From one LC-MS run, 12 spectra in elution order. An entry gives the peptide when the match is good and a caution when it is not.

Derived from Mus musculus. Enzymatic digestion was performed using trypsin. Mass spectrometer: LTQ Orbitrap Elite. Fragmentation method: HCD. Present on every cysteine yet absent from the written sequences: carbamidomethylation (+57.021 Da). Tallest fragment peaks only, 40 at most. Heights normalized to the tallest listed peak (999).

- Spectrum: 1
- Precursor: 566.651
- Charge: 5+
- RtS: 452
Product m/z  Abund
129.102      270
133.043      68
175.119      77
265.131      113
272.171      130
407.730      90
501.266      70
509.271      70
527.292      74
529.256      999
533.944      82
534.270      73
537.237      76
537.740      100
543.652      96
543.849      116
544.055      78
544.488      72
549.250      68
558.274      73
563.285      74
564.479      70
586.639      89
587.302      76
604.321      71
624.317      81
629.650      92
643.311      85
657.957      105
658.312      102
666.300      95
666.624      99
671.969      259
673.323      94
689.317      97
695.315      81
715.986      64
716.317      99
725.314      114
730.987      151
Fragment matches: nothing assigned
Matches: unidentified

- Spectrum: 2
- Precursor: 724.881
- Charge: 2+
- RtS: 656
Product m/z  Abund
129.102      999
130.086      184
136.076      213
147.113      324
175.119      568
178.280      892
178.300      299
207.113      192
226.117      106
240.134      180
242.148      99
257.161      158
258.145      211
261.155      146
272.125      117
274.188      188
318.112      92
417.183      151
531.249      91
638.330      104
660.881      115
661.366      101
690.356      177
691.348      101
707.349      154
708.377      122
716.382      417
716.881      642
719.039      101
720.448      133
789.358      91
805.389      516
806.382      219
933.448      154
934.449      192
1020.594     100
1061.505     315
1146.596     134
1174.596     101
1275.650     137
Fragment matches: {"147.11": "y1", "690.36": "b5", "805.39": "b6", "933.45": "b7", "1061.51": "b8", "531.25": "b8²⁺", "1174.60": "b9", "129.10": "y1-H2O", "130.09": "y1-NH3", "257.16": "y2-H2O", "258.15": "y2-NH3", "1146.60": "y9-H2O", "136.08": "Imm-Y"}
Matches:
1. RQEYLDQQLQK, highly likely

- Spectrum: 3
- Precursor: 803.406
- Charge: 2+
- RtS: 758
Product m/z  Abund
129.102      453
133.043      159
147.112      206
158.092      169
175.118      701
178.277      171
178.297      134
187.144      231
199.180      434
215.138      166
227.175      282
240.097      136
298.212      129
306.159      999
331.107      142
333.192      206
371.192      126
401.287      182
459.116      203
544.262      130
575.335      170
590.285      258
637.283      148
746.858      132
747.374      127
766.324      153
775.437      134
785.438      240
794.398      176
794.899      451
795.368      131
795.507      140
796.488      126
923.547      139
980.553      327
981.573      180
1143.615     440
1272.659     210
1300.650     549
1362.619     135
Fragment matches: {"175.12": "y1", "306.16": "y2", "637.28": "y5", "766.32": "y6", "590.29": "y9²⁺", "746.86": "y12²⁺", "227.18": "b2", "298.21": "b3", "1300.65": "b11", "158.09": "y1-NH3", "1362.62": "y11-NH3", "199.18": "a2", "1272.66": "a11", "794.40": "precursor-H2O²⁺", "794.90": "precursor-NH3²⁺"}
Matches:
1. LLAEKEREMAEMR, highly likely

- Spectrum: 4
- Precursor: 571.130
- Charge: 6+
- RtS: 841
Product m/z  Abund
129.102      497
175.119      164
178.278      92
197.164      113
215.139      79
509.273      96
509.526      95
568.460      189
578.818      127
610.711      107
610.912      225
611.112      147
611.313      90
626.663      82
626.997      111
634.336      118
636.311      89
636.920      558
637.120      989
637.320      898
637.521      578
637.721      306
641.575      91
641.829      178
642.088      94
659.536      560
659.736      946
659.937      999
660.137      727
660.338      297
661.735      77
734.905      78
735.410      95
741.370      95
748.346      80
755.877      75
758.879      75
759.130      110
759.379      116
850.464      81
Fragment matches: nothing assigned
Matches: unassigned

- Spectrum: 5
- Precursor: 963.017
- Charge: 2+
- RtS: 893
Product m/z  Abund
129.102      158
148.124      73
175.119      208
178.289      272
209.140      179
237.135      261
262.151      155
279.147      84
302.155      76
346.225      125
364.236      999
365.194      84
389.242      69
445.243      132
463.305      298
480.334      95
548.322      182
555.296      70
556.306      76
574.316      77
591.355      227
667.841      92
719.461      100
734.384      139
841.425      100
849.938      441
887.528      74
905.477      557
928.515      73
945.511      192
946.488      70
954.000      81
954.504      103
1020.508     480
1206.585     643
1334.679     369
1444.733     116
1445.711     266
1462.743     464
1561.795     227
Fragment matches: nothing assigned
Matches: unidentified

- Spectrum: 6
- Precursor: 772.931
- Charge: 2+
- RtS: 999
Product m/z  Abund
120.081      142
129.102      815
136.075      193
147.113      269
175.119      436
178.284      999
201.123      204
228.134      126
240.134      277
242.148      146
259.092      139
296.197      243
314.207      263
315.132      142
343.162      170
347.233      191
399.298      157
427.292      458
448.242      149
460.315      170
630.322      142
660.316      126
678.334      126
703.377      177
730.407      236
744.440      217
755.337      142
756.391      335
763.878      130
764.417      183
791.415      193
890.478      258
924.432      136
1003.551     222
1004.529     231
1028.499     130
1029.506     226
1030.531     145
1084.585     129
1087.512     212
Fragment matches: {"147.11": "y1", "448.24": "y4", "678.33": "y6", "791.42": "y7", "890.48": "y8", "1003.55": "y9", "129.10": "y1-H2O", "201.12": "y2-NH3", "660.32": "y6-H2O", "764.42": "precursor-NH3²⁺"}
Matches:
1. GDIQKLVITEETAK, highly likely

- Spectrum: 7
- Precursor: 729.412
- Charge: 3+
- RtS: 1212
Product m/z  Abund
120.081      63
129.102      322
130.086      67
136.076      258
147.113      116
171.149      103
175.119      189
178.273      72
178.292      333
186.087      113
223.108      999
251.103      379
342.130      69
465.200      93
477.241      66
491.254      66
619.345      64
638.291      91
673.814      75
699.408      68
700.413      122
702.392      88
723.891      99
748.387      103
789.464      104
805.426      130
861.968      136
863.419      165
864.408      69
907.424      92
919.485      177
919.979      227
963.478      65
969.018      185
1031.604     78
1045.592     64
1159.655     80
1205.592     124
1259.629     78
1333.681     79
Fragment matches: nothing assigned
Matches: no peptide assigned

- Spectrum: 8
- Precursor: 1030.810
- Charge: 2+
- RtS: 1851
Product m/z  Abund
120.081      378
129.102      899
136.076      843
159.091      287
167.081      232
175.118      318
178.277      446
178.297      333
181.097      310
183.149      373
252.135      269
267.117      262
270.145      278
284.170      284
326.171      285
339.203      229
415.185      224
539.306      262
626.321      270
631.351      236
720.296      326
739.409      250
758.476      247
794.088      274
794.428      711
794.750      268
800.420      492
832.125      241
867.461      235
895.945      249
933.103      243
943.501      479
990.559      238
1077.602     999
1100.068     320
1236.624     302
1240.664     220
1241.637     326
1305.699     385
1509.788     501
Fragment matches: nothing assigned
Matches: unknown

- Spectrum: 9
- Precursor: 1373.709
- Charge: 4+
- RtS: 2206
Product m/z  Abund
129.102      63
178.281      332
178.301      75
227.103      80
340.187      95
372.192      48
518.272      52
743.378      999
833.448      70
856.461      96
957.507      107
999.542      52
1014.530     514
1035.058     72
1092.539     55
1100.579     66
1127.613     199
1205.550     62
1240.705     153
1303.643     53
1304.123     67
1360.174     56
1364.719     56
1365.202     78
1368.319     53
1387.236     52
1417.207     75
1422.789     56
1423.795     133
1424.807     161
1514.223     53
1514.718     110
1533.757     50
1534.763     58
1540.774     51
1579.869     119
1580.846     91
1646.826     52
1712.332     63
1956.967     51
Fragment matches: nothing assigned
Matches: unassigned

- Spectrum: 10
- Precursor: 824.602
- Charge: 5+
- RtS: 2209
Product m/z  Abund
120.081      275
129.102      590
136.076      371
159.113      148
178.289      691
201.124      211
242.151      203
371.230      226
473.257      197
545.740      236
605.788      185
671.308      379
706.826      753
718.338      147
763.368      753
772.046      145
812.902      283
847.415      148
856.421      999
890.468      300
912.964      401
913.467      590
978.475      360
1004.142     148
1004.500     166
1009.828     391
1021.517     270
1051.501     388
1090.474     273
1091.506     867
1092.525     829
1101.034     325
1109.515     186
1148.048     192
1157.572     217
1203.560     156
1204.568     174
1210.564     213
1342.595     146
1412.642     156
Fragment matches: nothing assigned
Matches: no reliable match

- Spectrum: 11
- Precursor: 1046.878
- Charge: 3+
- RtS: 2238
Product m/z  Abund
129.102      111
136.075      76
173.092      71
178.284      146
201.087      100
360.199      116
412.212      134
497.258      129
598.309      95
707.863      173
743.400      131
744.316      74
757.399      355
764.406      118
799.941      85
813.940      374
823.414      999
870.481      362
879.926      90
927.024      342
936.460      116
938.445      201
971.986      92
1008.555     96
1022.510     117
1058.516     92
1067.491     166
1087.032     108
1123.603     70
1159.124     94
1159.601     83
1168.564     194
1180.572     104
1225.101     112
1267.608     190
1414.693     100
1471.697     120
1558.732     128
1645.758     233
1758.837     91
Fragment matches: nothing assigned
Matches: unidentified

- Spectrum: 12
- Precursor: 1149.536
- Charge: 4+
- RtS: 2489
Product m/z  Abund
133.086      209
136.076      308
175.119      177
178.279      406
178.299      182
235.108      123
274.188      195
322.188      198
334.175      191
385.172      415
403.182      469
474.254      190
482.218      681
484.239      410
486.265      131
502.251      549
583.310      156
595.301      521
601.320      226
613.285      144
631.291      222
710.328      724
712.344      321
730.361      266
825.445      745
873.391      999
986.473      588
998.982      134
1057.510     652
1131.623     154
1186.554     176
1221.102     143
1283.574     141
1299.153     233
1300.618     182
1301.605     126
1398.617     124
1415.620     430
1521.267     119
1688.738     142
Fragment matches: nothing assigned
Matches: no confident match